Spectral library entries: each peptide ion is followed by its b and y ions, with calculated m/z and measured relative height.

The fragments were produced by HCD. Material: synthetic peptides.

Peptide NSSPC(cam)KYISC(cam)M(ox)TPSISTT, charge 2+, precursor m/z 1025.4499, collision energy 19
<pre>
1. 202.082	8 (b2)
2. 421.229	11 (y4)
3. 605.314	99 (y6)
4. 706.362	15 (y7)
5. 723.297	14 (b12(2+))
6. 815.339	15 (b14(2+))
7. 837.356	15 (b7)
8. 853.397	13 (y8)
9. 871.881	44 (b15(2+))
10. 881.396	38 (y15(2+))
11. 915.397	18 (b16(2+))
12. 924.912	21 (y16(2+))
13. 950.440	100 (b8)
14. 965.921	17 (b17(2+))
15. 1013.428	13 (y9)
16. 1037.472	21 (b9)
17. 1100.460	48 (y10)
18. 1344.538	21 (b11)
19. 1445.586	59 (b12)
</pre>

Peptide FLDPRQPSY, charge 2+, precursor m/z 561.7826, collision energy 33
<pre>
1. 182.081	23 (y1)
2. 261.160	9 (b2)
3. 269.113	2 (y2)
4. 366.166	4 (y3)
5. 376.187	7 (b3)
6. 650.326	2 (y5)
7. 747.378	100 (y6)
8. 757.399	5 (b6)
9. 862.405	13 (y7)
10. 941.484	3 (b8)
11. 975.489	3 (y8)
</pre>

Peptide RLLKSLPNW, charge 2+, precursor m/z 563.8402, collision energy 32
<pre>
1. 205.097	11 (y1)
2. 270.192	2 (b2)
3. 299.705	1 (b5(2+))
4. 319.140	19 (y2)
5. 356.247	5 (b6(2+))
6. 383.277	10 (b3)
7. 404.774	9 (b7(2+))
8. 416.193	76 (y3)
9. 461.795	20 (b8(2+))
10. 511.371	17 (b4)
11. 529.277	4 (y4)
12. 598.404	14 (b5)
13. 711.488	100 (b6)
14. 744.404	2 (y6)
15. 808.540	6 (b7)
16. 857.488	1 (y7)
17. 922.583	17 (b8)
18. 970.572	1 (y8)
</pre>

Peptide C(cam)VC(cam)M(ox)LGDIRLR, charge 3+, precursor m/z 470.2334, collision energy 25
<pre>
1. 175.119	2 (y1)
2. 260.106	11 (b2)
3. 279.198	38 (y4(2+))
4. 288.203	1 (y2)
5. 336.711	1 (y5(2+))
6. 365.222	6 (y6(2+))
7. 420.137	2 (b3)
8. 421.764	6 (y7(2+))
9. 495.282	13 (y8(2+))
10. 557.388	3 (y4)
11. 561.249	1 (b9(2+))
12. 567.172	1 (b4)
13. 575.297	100 (y9(2+))
14. 624.831	11 (y10(2+))
15. 672.415	1 (y5)
16. 680.256	1 (b5)
17. 729.437	1 (y6)
18. 842.521	1 (y7)
19. 852.305	2 (b7)
</pre>

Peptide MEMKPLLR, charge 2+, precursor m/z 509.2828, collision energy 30
<pre>
1. 175.119	9 (y1)
2. 249.674	2 (y4(2+))
3. 261.090	47 (b2)
4. 288.203	1 (y2)
5. 313.721	3 (y5(2+))
6. 379.241	9 (y6(2+))
7. 392.131	5 (b3)
8. 401.287	2 (y3)
9. 443.763	6 (y7(2+))
10. 498.340	100 (y4)
11. 520.226	1 (b4)
12. 626.435	23 (y5)
13. 757.475	46 (y6)
14. 843.447	1 (b7)
15. 886.518	16 (y7)
</pre>

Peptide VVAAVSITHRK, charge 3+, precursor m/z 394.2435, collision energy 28
<pre>
1. 147.113	6 (y1)
2. 199.144	18 (b2)
3. 303.214	3 (y2)
4. 371.222	15 (y6(2+))
5. 420.756	24 (y7(2+))
6. 440.273	6 (y3)
7. 456.275	17 (y8(2+))
8. 491.793	100 (y9(2+))
9. 541.320	47 (y4)
10. 541.327	47 (y10(2+))
11. 654.405	9 (y5)
12. 741.437	33 (y6)
13. 840.505	7 (y7)
14. 911.542	3 (y8)
</pre>

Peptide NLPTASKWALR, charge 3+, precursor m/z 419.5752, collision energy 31
<pre>
1. 175.119	49 (y1)
2. 228.134	20 (b2)
3. 288.203	12 (y2)
4. 337.211	6 (y5(2+))
5. 359.240	39 (y3)
6. 380.727	13 (y6(2+))
7. 416.245	27 (y7(2+))
8. 426.235	5 (b4)
9. 466.769	66 (y8(2+))
10. 515.296	100 (y9(2+))
11. 545.319	86 (y4)
12. 673.414	23 (y5)
13. 760.446	57 (y6)
14. 831.484	89 (y7)
15. 932.531	62 (y8)
</pre>

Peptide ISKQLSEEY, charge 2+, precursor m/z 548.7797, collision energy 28
<pre>
1. 182.081	100 (y1)
2. 201.123	21 (b2)
3. 311.124	20 (y2)
4. 329.218	5 (b3)
5. 393.721	8 (b7(2+))
6. 440.166	3 (y3)
7. 457.277	27 (b4)
8. 458.243	18 (b8(2+))
9. 492.238	1 (y8(2+))
10. 527.198	9 (y4)
11. 570.361	33 (b5)
12. 657.393	12 (b6)
13. 786.436	29 (b7)
14. 896.436	39 (y7)
15. 915.478	41 (b8)
16. 983.468	77 (y8)
</pre>

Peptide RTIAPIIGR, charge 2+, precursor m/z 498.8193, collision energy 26
<pre>
1. 175.119	56 (y1)
2. 232.140	6 (y2)
3. 258.156	6 (b2)
4. 270.169	6 (b5(2+))
5. 371.240	6 (b3)
6. 411.763	8 (b8(2+))
7. 442.277	31 (b4)
8. 555.361	22 (y5)
9. 626.398	21 (y6)
10. 652.414	68 (b6)
11. 739.482	22 (y7)
12. 765.498	50 (b7)
13. 822.520	54 (b8)
14. 840.530	100 (y8)
</pre>

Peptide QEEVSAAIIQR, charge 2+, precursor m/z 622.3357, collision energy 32
<pre>
1. 175.119	20 (y1)
2. 258.108	14 (b2)
3. 303.178	9 (y2)
4. 387.151	12 (b3)
5. 416.262	18 (y3)
6. 486.219	3 (b4)
7. 529.346	17 (y4)
8. 600.383	32 (y5)
9. 671.420	31 (y6)
10. 758.452	100 (y7)
11. 857.520	29 (y8)
12. 986.563	40 (y9)
13. 1115.605	7 (y10)
</pre>

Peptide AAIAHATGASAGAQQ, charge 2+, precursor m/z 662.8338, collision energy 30
<pre>
1. 143.081	3 (b2)
2. 147.076	100 (y1)
3. 256.166	6 (b3)
4. 275.135	46 (y2)
5. 327.203	2 (b4)
6. 346.172	9 (y3)
7. 382.706	1 (b9(2+))
8. 403.194	12 (y4)
9. 426.222	8 (b10(2+))
10. 461.741	10 (b11(2+))
11. 464.262	22 (b5)
12. 474.231	8 (y5)
13. 490.251	48 (b12(2+))
14. 525.770	11 (b13(2+))
15. 535.299	34 (b6)
16. 561.263	9 (y6)
17. 589.799	3 (b14(2+))
18. 632.300	1 (y7)
19. 636.346	23 (b7)
20. 689.321	3 (y8)
21. 693.368	16 (b8)
22. 764.405	48 (b9)
23. 851.437	28 (b10)
24. 861.406	1 (y10)
25. 922.474	23 (b11)
26. 979.496	54 (b12)
27. 998.465	2 (y11)
28. 1050.533	69 (b13)
29. 1069.502	2 (y12)
30. 1178.591	42 (b14)
</pre>

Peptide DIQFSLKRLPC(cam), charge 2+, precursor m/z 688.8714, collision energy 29
<pre>
1. 179.048	9 (y1)
2. 229.118	39 (b2)
3. 276.101	100 (y2)
4. 357.177	70 (b3)
5. 389.185	14 (y3)
6. 393.736	1 (y6(2+))
7. 437.252	9 (y7(2+))
8. 494.782	5 (b8(2+))
9. 504.245	14 (b4)
10. 510.787	36 (y8(2+))
11. 545.286	37 (y4)
12. 551.324	5 (b9(2+))
13. 574.816	84 (y9(2+))
14. 591.277	7 (b5)
15. 599.851	7 (b10(2+))
16. 631.358	40 (y10(2+))
17. 673.381	39 (y5)
18. 704.361	1 (b6)
19. 786.465	25 (y6)
20. 873.497	67 (y7)
21. 988.557	12 (b8)
22. 1020.566	56 (y8)
23. 1101.641	25 (b9)
24. 1148.625	17 (y9)
</pre>